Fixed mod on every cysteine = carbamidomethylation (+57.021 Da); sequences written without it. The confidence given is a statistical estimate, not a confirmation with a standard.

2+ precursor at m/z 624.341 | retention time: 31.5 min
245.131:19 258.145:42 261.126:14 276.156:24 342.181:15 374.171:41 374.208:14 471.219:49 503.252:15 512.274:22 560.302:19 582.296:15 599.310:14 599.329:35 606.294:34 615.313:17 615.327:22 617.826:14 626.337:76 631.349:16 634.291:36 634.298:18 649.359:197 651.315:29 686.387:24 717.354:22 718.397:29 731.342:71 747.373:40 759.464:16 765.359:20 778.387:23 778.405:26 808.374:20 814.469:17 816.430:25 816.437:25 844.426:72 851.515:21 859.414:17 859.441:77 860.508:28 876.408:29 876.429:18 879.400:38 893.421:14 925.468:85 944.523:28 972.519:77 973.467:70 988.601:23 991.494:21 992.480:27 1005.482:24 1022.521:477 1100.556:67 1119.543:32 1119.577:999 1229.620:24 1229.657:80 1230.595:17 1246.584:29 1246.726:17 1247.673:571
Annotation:
* 1119.577 = y9
* 1247.673 = prec
* 1022.521 = y8
* 649.359 = y5
* 925.468 = y7
* 859.441 = b7
* 972.519 = b8
* 731.342 = internal PPFEPY
* 258.145 = y2-H2O
* 374.171 = internal PFE
* 747.373 = internal PFEPYI
* 634.291 = internal PFEPY
* 944.523 = a8
* 778.405 = y6
* 276.156 = y2
* 1005.482 = y8-NH3
* 615.327 = prec-H2O²⁺
* 245.131 = internal PF
* 631.349 = y5-H2O
* 582.296 = b5-NH3
* 342.181 = internal PPF
* 503.252 = y8-NH3²⁺
* 374.208 = internal PYI
* 261.126 = internal PY
* 599.310 = b5
Top candidate: KPPFEPYIEK
Probability: 99%
Modified residues: none; Formula: C61H90N12O16; Theoretical neutral mass: 1246.6598 Da; Bond coverage: 7 of 9; Measured neutral mass: 1246.667 Da; Order taken from the database: P6-Y7, E9-K10

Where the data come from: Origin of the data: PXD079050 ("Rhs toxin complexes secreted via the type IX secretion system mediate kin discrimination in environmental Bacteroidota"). Sample: Chryseobacterium nematophagum. Sample details: material: culture supernatant (secreted proteins); genotype: wild type; time: overnight culture; extract: TCA precipitation. Proteolysis was carried out with trypsin. What were the spectra measured on? timsTOF HT.